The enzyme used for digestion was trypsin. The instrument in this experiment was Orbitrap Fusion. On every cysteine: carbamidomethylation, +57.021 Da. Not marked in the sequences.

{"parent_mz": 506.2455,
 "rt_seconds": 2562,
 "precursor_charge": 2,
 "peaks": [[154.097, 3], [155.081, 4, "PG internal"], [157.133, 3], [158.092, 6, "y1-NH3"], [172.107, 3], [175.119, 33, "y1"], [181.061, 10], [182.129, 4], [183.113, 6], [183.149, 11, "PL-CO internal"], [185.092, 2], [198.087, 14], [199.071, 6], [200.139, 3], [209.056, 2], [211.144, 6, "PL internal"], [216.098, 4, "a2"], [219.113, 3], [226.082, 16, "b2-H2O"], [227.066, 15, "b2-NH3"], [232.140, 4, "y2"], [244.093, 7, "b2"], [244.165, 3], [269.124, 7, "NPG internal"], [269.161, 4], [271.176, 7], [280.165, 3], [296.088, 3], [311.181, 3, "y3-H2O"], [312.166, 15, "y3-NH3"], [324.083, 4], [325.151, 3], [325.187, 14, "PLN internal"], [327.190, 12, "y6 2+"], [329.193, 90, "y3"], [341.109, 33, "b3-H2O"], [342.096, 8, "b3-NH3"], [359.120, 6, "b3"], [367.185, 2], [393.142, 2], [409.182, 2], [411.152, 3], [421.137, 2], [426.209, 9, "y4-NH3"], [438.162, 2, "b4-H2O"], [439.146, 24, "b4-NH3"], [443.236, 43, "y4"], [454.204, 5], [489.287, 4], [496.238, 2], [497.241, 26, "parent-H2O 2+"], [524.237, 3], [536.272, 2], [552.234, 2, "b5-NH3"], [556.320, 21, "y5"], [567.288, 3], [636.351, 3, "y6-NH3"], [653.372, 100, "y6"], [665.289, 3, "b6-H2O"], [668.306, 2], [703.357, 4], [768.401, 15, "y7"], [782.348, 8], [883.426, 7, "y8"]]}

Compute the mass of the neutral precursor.
That works out to 1010.476 Da: (m/z − 1.00728) × 2.

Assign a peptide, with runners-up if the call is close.
- QDDPLNPGR: firm

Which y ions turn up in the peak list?
y1, y2, y3, y4, y5, y6, y7 and y8.

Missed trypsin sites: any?
Count: 0.

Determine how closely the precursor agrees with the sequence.
The calculated m/z equals 506.2463; accordingly, the error equals -1.7 ppm.

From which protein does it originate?
Uncharacterized protein (SPO2231, Q5LR98, Ruegeria pomeroyi), residues 143 to 151.